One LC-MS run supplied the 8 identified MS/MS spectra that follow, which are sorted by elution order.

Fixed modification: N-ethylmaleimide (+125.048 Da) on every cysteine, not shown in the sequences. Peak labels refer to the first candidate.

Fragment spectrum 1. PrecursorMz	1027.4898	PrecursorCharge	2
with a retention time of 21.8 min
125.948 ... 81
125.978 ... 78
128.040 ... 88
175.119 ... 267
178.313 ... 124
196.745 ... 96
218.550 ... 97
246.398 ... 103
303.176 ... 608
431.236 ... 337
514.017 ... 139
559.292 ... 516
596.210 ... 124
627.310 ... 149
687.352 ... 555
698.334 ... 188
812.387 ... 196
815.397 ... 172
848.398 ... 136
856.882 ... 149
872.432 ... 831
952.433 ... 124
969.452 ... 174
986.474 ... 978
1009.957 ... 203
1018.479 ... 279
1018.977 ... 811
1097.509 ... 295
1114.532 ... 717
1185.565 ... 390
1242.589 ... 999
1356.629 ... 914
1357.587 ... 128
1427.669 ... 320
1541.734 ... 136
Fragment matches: 175.119 (y(1)) | 303.176 (y(3)) | 431.236 (y(4)) | 559.292 (y(5)) | 627.310 (b(7)) | 687.352 (y(6)) | 812.387 (b(9)) | 856.882 (y(18)++) | 872.432 (y(8)) | 969.452 (y(9)-NH3) | 986.474 (y(9)) | 1018.479 (precursor-H2O++) | 1018.977 (precursor-NH3++) | 1097.509 (y(10)-NH3) | 1114.532 (y(10)) | 1185.565 (y(11)) | 1242.589 (y(12)) | 1356.629 (y(13)) | 1427.669 (y(14))
Possible identities:
#1 LLDGGGNANGAQNGQQQQGAR (secure)
Theoretical neutral mass: 2052.9685 Da | Bonds covered: 13 of 20

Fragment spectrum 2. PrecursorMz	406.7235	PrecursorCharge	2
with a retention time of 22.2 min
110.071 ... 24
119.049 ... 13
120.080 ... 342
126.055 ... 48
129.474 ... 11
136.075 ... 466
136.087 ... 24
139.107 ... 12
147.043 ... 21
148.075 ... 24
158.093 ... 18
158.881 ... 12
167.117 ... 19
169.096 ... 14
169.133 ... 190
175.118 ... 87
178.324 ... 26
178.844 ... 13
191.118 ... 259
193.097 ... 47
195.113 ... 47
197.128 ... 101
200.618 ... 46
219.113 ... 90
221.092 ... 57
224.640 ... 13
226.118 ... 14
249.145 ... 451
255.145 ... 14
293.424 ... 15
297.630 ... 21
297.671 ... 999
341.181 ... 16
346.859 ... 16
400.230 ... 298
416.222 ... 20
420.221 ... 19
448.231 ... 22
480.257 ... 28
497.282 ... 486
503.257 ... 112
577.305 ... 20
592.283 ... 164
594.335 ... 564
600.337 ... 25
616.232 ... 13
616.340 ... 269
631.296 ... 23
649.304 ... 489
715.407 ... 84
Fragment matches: 120.080 (immonium F) | 158.093 (y(1)-NH3) | 167.117 (internal PP-CO) | 169.096 (internal AP) | 175.118 (y(1)) | 191.118 (a(2)) | 195.113 (internal PP) | 219.113 (b(2)) | 226.118 (internal PQ) | 249.145 (y(4)++) | 297.671 (y(5)++) | 400.230 (y(3)) | 420.221 (internal PPPQ) | 480.257 (y(4)-NH3) | 497.282 (y(4)) | 577.305 (y(5)-NH3) | 594.335 (y(5))
Possible identities:
#1 FAPPPQR (probable)
Theoretical neutral mass: 811.4341 Da | Bonds covered: 4 of 6

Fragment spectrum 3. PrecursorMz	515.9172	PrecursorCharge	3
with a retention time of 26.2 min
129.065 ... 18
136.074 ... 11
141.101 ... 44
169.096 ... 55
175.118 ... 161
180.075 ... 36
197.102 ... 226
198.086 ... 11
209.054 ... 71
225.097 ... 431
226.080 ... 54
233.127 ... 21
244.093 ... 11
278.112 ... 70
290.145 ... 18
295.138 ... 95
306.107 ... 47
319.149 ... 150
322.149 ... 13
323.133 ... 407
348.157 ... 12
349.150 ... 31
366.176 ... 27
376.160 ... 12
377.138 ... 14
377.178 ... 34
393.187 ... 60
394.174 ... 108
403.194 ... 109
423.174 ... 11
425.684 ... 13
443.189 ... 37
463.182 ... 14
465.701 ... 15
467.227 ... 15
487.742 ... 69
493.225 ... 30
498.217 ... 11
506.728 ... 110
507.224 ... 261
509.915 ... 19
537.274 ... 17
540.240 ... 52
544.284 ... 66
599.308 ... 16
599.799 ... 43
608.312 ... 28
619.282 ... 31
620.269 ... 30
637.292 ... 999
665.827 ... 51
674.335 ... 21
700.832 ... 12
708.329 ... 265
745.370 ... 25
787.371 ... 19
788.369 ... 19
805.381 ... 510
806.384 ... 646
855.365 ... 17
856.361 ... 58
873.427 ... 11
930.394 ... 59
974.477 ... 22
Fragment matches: 129.065 (b(2)) | 136.074 (immonium Y) | 175.118 (y(1)) | 198.086 (b(3)-H2O) | 487.742 (y(8)++) | 509.915 (precursor-H2O+++) | 537.274 (y(4)) | 544.284 (y(9)++) | 599.308 (y(10)-H2O++) | 599.799 (y(10)-NH3++) | 608.312 (y(10)++) | 665.827 (y(11)++) | 674.335 (y(5)) | 700.832 (y(12)-NH3++) | 745.370 (y(6)) | 873.427 (y(7)) | 974.477 (y(8))
Possible identities:
#1 GASDQLTQAHAYQR (probable)
Theoretical neutral mass: 1544.7332 Da | Bonds covered: 10 of 13

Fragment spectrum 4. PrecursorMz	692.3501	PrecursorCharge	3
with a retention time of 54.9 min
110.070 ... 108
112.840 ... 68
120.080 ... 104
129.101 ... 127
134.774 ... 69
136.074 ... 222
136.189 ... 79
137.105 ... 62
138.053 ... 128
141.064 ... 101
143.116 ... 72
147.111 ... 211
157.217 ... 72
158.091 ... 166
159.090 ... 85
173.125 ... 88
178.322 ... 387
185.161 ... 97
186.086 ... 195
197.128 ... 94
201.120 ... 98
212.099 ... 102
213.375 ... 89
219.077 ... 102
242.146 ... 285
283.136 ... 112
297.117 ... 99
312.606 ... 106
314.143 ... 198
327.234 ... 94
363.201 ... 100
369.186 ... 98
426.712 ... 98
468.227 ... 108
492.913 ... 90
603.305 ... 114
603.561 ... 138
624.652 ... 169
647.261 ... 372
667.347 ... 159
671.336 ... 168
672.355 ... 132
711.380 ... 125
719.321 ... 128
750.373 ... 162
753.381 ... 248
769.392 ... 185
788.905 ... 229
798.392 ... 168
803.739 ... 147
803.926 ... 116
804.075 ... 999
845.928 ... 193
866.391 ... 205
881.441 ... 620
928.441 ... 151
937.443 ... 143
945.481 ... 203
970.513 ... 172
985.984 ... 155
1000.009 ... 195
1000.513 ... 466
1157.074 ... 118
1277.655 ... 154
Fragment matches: 120.080 (immonium F) | 129.101 (y(1)-H2O) | 147.111 (y(1)) | 158.091 (a(2)) | 186.086 (b(2)) | 197.128 (y(3)++) | 297.117 (b(3)-NH3) | 314.143 (b(3)) | 753.381 (y(13)++) | 788.905 (y(14)++) | 845.928 (y(15)++) | 881.441 (y(16)++) | 945.481 (y(17)++) | 1277.655 (y(11))
Possible identities:
#1 NAQANAEVNGLDKDELFVK (probable)
Theoretical neutral mass: 2074.0331 Da | Bonds covered: 8 of 18

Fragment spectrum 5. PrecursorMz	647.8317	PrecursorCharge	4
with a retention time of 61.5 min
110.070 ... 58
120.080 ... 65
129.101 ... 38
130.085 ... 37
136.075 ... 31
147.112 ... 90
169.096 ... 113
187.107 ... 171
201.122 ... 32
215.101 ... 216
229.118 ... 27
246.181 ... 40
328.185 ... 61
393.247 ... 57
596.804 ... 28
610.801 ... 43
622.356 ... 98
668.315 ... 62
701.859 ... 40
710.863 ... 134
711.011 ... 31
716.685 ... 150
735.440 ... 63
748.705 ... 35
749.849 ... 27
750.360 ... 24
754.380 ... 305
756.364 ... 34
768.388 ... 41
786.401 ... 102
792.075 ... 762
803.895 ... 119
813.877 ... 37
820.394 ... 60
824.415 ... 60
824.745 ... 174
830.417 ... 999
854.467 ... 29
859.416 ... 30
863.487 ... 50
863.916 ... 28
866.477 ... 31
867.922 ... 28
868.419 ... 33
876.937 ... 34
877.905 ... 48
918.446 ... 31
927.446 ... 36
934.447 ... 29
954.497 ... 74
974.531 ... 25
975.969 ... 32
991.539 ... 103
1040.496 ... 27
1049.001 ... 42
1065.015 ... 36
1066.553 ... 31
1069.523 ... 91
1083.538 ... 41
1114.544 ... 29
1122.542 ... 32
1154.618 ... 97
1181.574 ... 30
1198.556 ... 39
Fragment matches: 110.070 (immonium H) | 120.080 (immonium F) | 129.101 (y(1)-H2O) | 130.085 (y(1)-NH3) | 136.075 (immonium Y) | 147.112 (y(1)) | 187.107 (a(2)) | 201.122 (internal DL-CO) | 215.101 (b(2)) | 229.118 (internal DL) | 246.181 (y(2)) | 328.185 (b(3)) | 393.247 (y(3)) | 622.356 (y(5)) | 701.859 (y(11)-H2O++) | 710.863 (y(11)++) | 716.685 (y(17)+++) | 735.440 (y(6)) | 754.380 (y(18)+++) | 792.075 (y(19)+++) | 803.895 (y(13)++) | 830.417 (y(20)+++) | 854.467 (b(7)) | 859.416 (y(14)-NH3++) | 863.487 (y(7)) | 867.922 (y(14)++) | 868.419 (y(14)++ M+1) | 918.446 (b(15)-H2O++) | 927.446 (b(15)++) | 974.531 (y(8)-NH3) | 1122.542 (y(18)-NH3++) | 1154.618 (y(9))
Possible identities:
#1 VDLIREQQADEHYQQITQFVK (secure)
Theoretical neutral mass: 2587.3031 Da | Bonds covered: 14 of 20

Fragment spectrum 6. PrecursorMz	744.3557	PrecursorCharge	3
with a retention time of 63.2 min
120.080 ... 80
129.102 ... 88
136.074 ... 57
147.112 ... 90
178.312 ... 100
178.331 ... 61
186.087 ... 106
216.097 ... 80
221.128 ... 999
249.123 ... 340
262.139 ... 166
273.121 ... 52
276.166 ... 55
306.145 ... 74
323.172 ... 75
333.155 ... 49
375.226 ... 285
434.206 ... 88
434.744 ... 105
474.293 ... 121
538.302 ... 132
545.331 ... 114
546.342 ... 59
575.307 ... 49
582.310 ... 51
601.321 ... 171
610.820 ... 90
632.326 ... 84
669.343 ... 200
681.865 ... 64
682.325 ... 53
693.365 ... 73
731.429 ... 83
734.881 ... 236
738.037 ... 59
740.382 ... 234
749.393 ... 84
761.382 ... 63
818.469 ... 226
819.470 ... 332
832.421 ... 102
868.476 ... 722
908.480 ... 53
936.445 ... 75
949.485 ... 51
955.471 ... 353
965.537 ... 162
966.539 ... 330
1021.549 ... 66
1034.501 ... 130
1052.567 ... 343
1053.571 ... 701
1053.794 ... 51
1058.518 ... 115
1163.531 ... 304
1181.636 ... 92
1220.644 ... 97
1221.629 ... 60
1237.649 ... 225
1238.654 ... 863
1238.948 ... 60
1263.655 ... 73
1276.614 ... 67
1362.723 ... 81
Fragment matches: 120.080 (b(2)-NH3++) | 136.074 (immonium Y) | 276.166 (y(2)) | 538.302 (y(4)) | 669.343 (y(5)) | 682.325 (b(12)++) | 740.382 (y(6)) | 761.382 (b(6)) | 832.421 (b(7)) | 955.471 (y(8)) | 1163.531 (b(10)) | 1276.614 (b(11))
Possible identities:
#1 VRPYNMASDEISQAMYVTR (secure)
Theoretical neutral mass: 2230.0511 Da | Bonds covered: 9 of 18

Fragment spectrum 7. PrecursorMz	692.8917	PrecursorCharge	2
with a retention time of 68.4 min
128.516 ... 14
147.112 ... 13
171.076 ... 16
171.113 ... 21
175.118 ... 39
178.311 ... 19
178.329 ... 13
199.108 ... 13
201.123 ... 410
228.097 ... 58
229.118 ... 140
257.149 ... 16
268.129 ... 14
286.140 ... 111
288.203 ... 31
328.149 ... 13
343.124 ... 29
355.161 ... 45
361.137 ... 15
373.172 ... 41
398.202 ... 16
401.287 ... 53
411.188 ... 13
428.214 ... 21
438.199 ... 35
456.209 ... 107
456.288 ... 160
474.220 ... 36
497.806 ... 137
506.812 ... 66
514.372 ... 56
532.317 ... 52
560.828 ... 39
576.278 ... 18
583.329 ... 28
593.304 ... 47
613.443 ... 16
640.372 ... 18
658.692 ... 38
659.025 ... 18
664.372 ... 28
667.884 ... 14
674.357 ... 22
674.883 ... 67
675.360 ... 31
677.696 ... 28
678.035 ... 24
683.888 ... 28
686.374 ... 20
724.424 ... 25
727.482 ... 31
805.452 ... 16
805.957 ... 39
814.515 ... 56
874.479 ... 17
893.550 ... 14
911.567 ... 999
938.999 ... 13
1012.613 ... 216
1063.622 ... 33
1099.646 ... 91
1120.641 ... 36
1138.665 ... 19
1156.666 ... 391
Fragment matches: 171.113 (internal IG) | 175.118 (y(1)) | 199.108 (internal TP) | 201.123 (a(2)) | 229.118 (b(2)) | 268.129 (b(3)-H2O) | 286.140 (b(3)) | 288.203 (y(2)) | 355.161 (b(4)-H2O) | 373.172 (b(4)) | 398.202 (internal PSNV) | 401.287 (y(3)) | 456.209 (b(5)-H2O) | 456.288 (y(8)++) | 474.220 (b(5)) | 497.806 (y(9)-H2O++) | 506.812 (y(9)++) | 514.372 (y(4)) | 613.443 (y(5)) | 683.888 (precursor-H2O++) | 727.482 (y(6)) | 814.515 (y(7)) | 893.550 (y(8)-H2O) | 911.567 (y(8)) | 1012.613 (y(9)) | 1099.646 (y(10)) | 1138.665 (y(11)-H2O) | 1156.666 (y(11))
Possible identities:
#1 DIGSTPSNVILLR (secure)
Theoretical neutral mass: 1383.7722 Da | Bonds covered: 11 of 12

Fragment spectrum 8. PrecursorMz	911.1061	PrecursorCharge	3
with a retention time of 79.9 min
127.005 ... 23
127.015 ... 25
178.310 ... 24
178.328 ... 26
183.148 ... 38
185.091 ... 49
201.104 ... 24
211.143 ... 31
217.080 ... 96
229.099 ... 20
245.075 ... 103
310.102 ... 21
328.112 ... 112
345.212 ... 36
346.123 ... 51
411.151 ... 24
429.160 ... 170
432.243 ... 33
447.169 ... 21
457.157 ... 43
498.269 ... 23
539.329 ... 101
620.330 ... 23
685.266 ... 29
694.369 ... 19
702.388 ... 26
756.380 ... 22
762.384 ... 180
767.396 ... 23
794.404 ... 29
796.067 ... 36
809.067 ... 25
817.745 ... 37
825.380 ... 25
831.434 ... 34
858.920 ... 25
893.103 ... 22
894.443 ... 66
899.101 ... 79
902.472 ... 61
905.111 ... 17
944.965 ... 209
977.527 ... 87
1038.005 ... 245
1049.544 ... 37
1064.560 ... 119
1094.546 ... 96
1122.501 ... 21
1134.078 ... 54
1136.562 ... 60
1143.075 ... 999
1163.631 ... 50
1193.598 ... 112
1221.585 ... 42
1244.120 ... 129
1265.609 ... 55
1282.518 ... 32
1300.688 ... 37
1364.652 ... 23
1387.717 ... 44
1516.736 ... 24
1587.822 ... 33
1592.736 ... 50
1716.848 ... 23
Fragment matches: 183.148 (internal PL-CO) | 185.091 (internal SP) | 211.143 (internal PL) | 217.080 (a(2)) | 245.075 (b(2)) | 328.112 (b(3)-H2O) | 345.212 (y(3)) | 346.123 (b(3)) | 429.160 (b(4)-H2O) | 432.243 (y(4)) | 447.169 (b(4)) | 498.269 (internal TPLW) | 620.330 (y(6)) | 694.369 (y(13)++) | 767.396 (y(7)) | 794.404 (y(15)++) | 796.067 (y(22)+++) | 825.380 (b(7)-H2O) | 858.920 (y(16)++) | 894.443 (y(17)++) | 905.111 (precursor-H2O+++) | 944.965 (y(18)++) | 977.527 (y(9)) | 1038.005 (y(19)++) | 1064.560 (y(10)) | 1094.546 (y(20)++) | 1134.078 (y(21)-H2O++) | 1143.075 (y(21)++) | 1163.631 (y(11)) | 1193.598 (y(22)++) | 1244.120 (y(23)++) | 1300.688 (y(12)) | 1387.717 (y(13)) | 1716.848 (y(16))
Possible identities:
#1 DETTPLWTAEAESHVSPLFTSSPTK (secure)
Theoretical neutral mass: 2730.3025 Da | Bonds covered: 18 of 24

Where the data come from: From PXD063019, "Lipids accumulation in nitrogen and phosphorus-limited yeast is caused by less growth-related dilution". The study's record names Yarrowia lipolytica and Rhodotorula toruloides. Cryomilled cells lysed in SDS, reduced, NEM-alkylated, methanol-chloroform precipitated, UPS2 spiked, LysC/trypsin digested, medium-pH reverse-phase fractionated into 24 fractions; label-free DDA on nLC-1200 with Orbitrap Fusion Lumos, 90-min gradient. Experimental condition: strain: IFO0880; material: cells; method: label-free data-dependent acquisition, Orbitrap Fusion Lumos. Protein digestion was performed with trypsin. Fragmented using HCD.